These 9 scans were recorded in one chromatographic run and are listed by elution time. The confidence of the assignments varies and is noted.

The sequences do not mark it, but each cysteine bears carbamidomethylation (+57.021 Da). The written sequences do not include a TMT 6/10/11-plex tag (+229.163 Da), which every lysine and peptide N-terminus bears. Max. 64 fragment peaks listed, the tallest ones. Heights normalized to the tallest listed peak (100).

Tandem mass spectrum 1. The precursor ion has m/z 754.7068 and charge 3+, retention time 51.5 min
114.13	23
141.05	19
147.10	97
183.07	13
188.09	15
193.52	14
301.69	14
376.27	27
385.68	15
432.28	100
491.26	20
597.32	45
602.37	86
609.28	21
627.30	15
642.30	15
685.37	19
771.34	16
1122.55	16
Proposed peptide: HTEPNETT[Phospho]PLTEPEK as its M+1 isotope - tentative, 40%; HTEPNET[Phospho]TPLTEPEK as its M+1 isotope - speculative, 10%; HTEPNETTPLT[Phospho]EPEK as its M+1 isotope - speculative, 10%
The site of the modification is ambiguous.
Precursor neutral mass: 2261.099 Da (M+1 peak)
Identified fragments (best match): {"y3^2": 301.69, "y1": 376.27, "b3": 597.32, "y3": 602.37}

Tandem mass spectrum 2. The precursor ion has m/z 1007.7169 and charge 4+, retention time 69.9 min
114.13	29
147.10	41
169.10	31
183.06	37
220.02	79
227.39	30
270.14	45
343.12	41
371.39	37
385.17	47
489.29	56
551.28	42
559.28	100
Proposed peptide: SATPATDGSAT[Phospho]PATDGSVTPATDGSITPATDGSVTPATDR as its M+1 isotope - speculative, 15%; SATPAT[Phospho]DGSATPATDGSVTPATDGSITPATDGSVTPATDR as its M+1 isotope - speculative, 15%; SATPATDGS[Phospho]ATPATDGSVTPATDGSITPATDGSVTPATDR as its M+1 isotope - speculative, 5%; SATPATDGSATPATDGSVTPATDGSITPATDGSVT[Phospho]PATDR as its M+1 isotope - speculative, 5%
The site of the modification is ambiguous.
Precursor neutral mass: 4026.838 Da (M+1 peak)
Identified fragments (best match): {"internal-ATP": 270.14, "internal-PATD": 385.17, "b3": 489.29, "y5": 559.28}

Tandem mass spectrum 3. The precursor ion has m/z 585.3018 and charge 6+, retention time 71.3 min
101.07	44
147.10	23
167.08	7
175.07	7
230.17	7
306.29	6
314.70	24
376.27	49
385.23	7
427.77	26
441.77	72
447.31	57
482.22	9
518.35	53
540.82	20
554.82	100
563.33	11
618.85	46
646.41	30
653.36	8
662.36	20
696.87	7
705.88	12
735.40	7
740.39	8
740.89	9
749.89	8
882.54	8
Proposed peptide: ARPSQLPEQSSSAQQNGSVSDIS[Phospho]PVQAAK as its M+1 isotope - speculative, 35%; ARPSQLPEQSSS[Phospho]AQQNGSVSDISPVQAAK as its M+1 isotope - speculative, 15%; ARPSQLPEQSS[Phospho]SAQQNGSVSDISPVQAAK as its M+1 isotope - speculative, 10%; ARPSQLPEQSSSAQQNGSVS[Phospho]DISPVQAAK as its M+1 isotope - speculative, 10%
The site of the modification is ambiguous.
Precursor neutral mass: 3505.767 Da (M+1 peak)
Identified fragments (best match): {"imm. Q": 101.07, "internal-SS": 175.07, "whole tag": 230.17, "y1": 376.27, "b5^2": 385.23, "b6^2": 441.77, "y2": 447.31, "y3": 518.35, "b8^2": 554.82, "b9^2": 618.85, "y4": 646.41, "b10-H2O^2": 653.36, "b10^2": 662.36, "b11-H2O^2": 696.87, "b11^2": 705.88, "b12-H2O^2": 740.39, "b12-H2O^2+i": 740.89, "b6": 882.54}

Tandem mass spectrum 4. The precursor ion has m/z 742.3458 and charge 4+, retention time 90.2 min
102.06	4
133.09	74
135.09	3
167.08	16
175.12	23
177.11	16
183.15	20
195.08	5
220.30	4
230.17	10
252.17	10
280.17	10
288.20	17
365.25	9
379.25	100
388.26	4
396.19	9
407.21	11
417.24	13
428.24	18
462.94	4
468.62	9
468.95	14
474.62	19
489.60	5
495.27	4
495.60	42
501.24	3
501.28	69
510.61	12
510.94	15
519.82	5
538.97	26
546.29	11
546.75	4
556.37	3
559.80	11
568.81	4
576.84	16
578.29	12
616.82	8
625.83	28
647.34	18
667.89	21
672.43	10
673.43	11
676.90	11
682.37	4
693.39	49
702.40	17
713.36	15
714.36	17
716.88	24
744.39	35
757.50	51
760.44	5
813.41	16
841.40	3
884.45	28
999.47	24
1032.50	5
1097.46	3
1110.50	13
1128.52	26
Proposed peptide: SKT[Phospho]PPSNLS[Phospho]PIEDAS[Phospho]PTEELR - fair, 75%; S[Phospho]KTPPSNLS[Phospho]PIEDAS[Phospho]PTEELR - speculative, 25%
The site of the modification is ambiguous.
Precursor neutral mass: 2965.354 Da
Identified fragments (best match): {"imm. E": 102.06, "y1": 175.12, "whole tag": 230.17, "y2": 288.20, "b3-H3PO4^2": 379.25, "internal-PPSN": 396.19, "y7-H3PO4^2": 407.21, "y3": 417.24, "b3^2": 428.24, "b6-H3PO4^2": 519.82, "y4": 546.29, "b6-H2O^2": 559.80, "b6^2": 568.81, "b7-H3PO4^2": 576.84, "b7-H2O^2": 616.82, "b7^2": 625.83, "y5": 647.34, "b8^2": 682.37, "b9-H3PO4^2": 716.88, "y6": 744.39, "b3-H3PO4": 757.50, "y7-H3PO4": 813.41, "y8-H3PO4": 884.45, "y9-H3PO4": 999.47, "y9": 1097.46, "y10-H3PO4": 1128.52}

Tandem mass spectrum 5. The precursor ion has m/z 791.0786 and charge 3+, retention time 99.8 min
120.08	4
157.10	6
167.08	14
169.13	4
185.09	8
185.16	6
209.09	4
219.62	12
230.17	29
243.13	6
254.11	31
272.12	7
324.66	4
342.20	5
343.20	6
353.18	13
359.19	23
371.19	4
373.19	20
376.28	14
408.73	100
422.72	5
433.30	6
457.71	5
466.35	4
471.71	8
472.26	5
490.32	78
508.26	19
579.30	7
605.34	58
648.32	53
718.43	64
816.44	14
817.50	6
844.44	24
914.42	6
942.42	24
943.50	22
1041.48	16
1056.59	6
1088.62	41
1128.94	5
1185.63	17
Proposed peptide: YDAS[Phospho]PVVIEPSSVLN[Deamidated]GGK - good, 90%
Modified residues: phosphorylation on S4 and deamidation on N15
Error: +0.6 ppm
Precursor neutral mass: 2370.214 Da
Identified fragments: {"internal-PS-CO": 157.10, "internal-PS-H2O": 167.08, "internal-PS": 185.09, "whole tag": 230.17, "internal-IE": 243.13, "internal-PSS-H2O": 254.11, "internal-PSS": 272.12, "internal-VIE": 342.20, "internal-PSSV": 371.19, "y1": 376.28, "y2": 433.30, "y3": 490.32, "b2": 508.26, "b3": 579.30, "y4": 605.34, "b4-H3PO4": 648.32, "y5": 718.43, "y6": 817.50, "b6-H3PO4": 844.44, "a6": 914.42, "b6": 942.42, "b7-H3PO4": 943.50, "b7": 1041.48, "b8-H3PO4": 1056.59, "y9": 1088.62, "b9-H3PO4": 1185.63}

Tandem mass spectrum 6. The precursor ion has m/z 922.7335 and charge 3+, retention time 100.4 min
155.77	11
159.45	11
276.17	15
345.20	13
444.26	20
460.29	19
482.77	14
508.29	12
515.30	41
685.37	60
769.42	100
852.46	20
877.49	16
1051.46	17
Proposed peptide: DVATS[Phospho]PIS[Phospho]PTENNTT[Phospho]PPDALTR - tentative, 60%; DVATS[Phospho]PISPT[Phospho]ENNTT[Phospho]PPDALTR - speculative, 5%; DVATS[Phospho]PISPTENNT[Phospho]T[Phospho]PPDALTR - speculative, 5%; DVAT[Phospho]SPIS[Phospho]PTENNTT[Phospho]PPDALTR - speculative, 5%
The site of the modification is ambiguous.
Precursor neutral mass: 2765.179 Da
Identified fragments (best match): {"y2": 276.17, "b1": 345.20, "b2": 444.26, "y4": 460.29, "b3": 515.30, "b5-H3PO4": 685.37, "y7": 769.42, "y8-H3PO4": 852.46}

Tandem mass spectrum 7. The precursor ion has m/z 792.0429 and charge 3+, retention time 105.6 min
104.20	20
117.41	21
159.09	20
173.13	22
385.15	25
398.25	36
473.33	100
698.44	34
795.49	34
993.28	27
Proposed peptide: unassigned
Precursor neutral mass: 2373.107 Da

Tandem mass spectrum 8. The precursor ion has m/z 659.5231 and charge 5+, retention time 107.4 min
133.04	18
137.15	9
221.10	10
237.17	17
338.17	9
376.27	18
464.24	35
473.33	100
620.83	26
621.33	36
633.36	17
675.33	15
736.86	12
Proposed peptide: SM[Oxidation]PNLGDEMLS[Phospho]PITLEPPQN[Deamidated]GLCPK - good, 85%
Modified residues: oxidation on M2, phosphorylation on S11 and deamidation on N20
Error: -1.4 ppm
Precursor neutral mass: 3292.579 Da
Identified fragments: {"imm. C(cam)": 133.04, "y2^2": 237.17, "y1": 376.27, "b2": 464.24, "y2": 473.33, "y9^2": 620.83, "y9^2+i": 621.33, "y3": 633.36, "b4": 675.33}

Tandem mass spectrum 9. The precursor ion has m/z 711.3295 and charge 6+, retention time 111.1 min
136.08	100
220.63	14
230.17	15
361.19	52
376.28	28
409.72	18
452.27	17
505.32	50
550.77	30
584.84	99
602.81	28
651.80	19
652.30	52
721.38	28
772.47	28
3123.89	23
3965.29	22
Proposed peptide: GHDLS[Phospho]PLASDILTNTSGS[Phospho]MDEGDDYLPPTTPAVEK as its M+1 isotope - speculative, 15%; GHDLS[Phospho]PLASDILTNTS[Phospho]GSMDEGDDYLPPTTPAVEK as its M+1 isotope - speculative, 15%; GHDLS[Phospho]PLASDILT[Phospho]N[Deamidated]TSGSMDEGDDYLPPTTPAVEK - speculative, 10%; GHDLS[Phospho]PLASDILTNT[Phospho]SGSMDEGDDYLPPTTPAVEK as its M+1 isotope - speculative, 5%
Precursor neutral mass: 4261.933 Da (M+1 peak)
Identified fragments (best match): {"imm. Y": 136.08, "whole tag": 230.17, "b5-H3PO4^2": 361.19, "y1": 376.28, "b6-H3PO4^2": 409.72, "y2": 505.32, "b8^2": 550.77, "y9^2": 584.84, "b10-H3PO4^2": 602.81, "b10^2": 651.80, "b10^2+i": 652.30, "b5-H3PO4": 721.38, "y5": 772.47}

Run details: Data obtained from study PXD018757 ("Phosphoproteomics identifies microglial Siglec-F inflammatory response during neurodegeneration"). This one is from Mus musculus. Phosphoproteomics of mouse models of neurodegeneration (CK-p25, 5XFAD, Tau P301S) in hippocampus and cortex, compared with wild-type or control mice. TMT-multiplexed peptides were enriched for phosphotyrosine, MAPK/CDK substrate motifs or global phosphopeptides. Sample details: method: TMT labelled, phosphopeptide enrichment, LC-MS/MS. Enzyme used for proteolysis: trypsin. Fragmented by HCD.